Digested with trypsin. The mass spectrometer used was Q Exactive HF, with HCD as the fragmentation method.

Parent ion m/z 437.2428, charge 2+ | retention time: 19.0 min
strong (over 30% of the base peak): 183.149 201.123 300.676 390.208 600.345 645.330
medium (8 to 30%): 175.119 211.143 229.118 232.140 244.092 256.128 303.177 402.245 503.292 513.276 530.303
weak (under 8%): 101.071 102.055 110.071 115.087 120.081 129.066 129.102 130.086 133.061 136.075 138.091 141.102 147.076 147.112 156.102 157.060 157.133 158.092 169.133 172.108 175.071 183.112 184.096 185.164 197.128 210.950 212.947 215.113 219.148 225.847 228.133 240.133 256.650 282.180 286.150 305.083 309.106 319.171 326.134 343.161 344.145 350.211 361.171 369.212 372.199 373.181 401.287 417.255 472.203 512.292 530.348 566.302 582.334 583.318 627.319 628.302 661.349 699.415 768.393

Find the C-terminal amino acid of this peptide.
Arginine (R)

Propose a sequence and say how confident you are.
- SSVPIASGR (prob. 99%)

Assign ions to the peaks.
  175.119 y1
  232.140 y2
  319.171 y3
  390.208 y4
  503.292 y5
  600.345 y6
  300.676 y6++
  699.415 y7
  350.211 y7++
  175.071 b2
  158.092 y1-NH3
  215.113 y2-NH3
  372.199 y4-H2O
  373.181 y4-NH3
  582.334 y6-H2O
  583.318 y6-NH3
  157.060 b2-H2O
  256.128 b3-H2O
  147.076 a2
  169.133 int. VP-CO
  183.149 int. PI-CO
  197.128 int. VP
  211.143 int. PI
  282.180 int. PIA
  369.212 int. PIAS
Probable co-eluting peptide: DLDQVAGR (2+), giving b2 229.118, y3 303.177, b3 344.145, y4 402.245, b4 472.203, y5 530.303, y6 645.330